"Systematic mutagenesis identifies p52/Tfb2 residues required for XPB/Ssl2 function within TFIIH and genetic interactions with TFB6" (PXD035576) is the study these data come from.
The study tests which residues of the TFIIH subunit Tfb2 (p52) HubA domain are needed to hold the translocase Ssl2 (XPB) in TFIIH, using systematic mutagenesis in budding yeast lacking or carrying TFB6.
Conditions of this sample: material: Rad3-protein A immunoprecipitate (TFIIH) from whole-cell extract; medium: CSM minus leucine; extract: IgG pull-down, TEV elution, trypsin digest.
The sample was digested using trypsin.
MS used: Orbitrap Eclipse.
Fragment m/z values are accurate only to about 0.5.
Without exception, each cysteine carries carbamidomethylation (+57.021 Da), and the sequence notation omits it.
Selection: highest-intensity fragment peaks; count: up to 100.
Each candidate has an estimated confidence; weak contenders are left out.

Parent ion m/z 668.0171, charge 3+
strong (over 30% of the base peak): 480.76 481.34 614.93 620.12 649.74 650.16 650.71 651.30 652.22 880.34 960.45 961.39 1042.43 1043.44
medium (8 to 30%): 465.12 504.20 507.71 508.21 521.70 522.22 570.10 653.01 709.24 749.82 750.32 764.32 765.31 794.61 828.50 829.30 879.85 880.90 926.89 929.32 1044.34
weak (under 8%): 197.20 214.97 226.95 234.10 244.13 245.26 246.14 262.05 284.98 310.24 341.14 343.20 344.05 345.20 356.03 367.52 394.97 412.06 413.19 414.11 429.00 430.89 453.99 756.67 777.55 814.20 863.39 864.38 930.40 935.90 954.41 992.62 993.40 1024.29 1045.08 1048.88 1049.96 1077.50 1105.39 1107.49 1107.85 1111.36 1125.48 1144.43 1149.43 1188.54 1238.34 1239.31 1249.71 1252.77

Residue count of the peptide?
Residues: 16.

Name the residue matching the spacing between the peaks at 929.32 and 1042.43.
Observed 113.11, residue mass 113.08, matched to leucine or isoleucine (L/I).

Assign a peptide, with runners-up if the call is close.
M(+15.99)KFYIDDLPVLFPYPK [very strong, 99%]

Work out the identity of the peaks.
244.13 → y2
504.20 → y4
651.30 → y5
764.32 → y6
863.39 → y7
960.45 → y8
480.76 → y8^2+
1188.54 → y10
709.24 → y12^2+
814.20 → b6
929.32 → b7
465.12 → b7^2+
1042.43 → b8
521.70 → b8^2+
570.10 → b9^2+
620.12 → b10^2+
749.82 → b12^2+
880.34 → b14^2+
652.22 → y5 isotope
930.40 → b7 isotope
961.39 → y8 isotope
1043.44 → b8 isotope